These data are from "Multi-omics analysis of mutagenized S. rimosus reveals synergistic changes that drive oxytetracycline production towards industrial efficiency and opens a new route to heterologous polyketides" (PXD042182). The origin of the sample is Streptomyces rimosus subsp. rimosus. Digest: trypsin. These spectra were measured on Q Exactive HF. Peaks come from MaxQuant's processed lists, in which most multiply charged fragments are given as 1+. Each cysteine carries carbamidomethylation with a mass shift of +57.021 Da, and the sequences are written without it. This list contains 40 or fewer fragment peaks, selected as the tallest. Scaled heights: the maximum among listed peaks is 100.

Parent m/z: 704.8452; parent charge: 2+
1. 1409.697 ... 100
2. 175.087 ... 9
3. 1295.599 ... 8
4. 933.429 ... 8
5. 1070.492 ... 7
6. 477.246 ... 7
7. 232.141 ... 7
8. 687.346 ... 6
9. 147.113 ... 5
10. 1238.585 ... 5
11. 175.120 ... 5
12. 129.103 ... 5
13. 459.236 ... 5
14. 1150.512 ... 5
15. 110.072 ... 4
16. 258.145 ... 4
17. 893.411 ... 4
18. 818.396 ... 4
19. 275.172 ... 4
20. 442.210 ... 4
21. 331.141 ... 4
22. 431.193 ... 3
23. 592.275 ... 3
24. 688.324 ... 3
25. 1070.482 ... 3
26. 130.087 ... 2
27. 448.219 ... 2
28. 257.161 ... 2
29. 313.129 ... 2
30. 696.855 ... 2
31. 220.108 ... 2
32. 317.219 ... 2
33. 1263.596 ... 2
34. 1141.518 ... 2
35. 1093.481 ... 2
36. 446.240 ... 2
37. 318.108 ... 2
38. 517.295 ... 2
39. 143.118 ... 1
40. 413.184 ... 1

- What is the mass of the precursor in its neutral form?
  1407.676 Da. Working: subtract the proton mass 1.00728 from the m/z, then multiply by 2.

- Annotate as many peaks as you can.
  175.12 (y1 +R), 232.14 (y2 +G), 446.24 (y4 +VD), 818.40 (y8), 933.43 (y9 +D), 1070.48 (y10 +H), 1141.52 (y11 +A), 1238.59 (y12 +P), 1295.60 (y13 +G), 143.12 (a2), 110.07 (immonium H)

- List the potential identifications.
  1. IGPAHDSDAVVDGR: confident, 99%

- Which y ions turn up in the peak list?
  y1, y2, y4, y8, y9, y10, y11, y12 and y13.

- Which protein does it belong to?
  Oxygen-dependent choline dehydrogenase (betA3, A0ABY3ZDF7), residues 462 to 475.

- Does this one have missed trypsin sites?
  No site was missed.